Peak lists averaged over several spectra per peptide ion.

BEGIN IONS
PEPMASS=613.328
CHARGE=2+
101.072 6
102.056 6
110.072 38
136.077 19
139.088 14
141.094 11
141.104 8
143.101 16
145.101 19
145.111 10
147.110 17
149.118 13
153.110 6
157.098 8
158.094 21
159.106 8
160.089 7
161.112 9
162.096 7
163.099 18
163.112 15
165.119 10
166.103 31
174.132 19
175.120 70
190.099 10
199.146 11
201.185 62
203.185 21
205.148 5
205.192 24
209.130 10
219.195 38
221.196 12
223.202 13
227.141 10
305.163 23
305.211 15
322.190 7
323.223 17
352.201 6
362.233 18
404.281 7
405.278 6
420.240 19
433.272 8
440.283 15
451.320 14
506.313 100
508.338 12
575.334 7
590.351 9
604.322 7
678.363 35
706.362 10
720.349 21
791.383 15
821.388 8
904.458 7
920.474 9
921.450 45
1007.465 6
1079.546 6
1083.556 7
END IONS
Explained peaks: 175.120 y1; 322.190 y2; 506.313 y4; 678.363 y6; 362.233 b1; 433.272 b2; 720.349 b5; 791.383 b6; 904.458 b7; 158.094 y1-NH3; 305.163 y2-NH3; 405.278 a2; 604.322 parent-H2O 2+; 305.211 whole tag
ID: (itraq8)-GADGN(deam)ALFR
Chance of being right: 99%
Other possibilities: n/a
Modified residues: an iTRAQ 8-plex tag on the N-terminus and deamidation on N5
Theoretical neutral mass: 1224.6406 Da
Bonds covered: 7 of 8
Source protein: Succinate--CoA ligase [ADP-forming] subunit beta (sucC, P0A836)
Residues the ladder does not order: G4-N5

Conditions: Sample origin: Escherichia coli. The peptide ions were fragmented by HCD.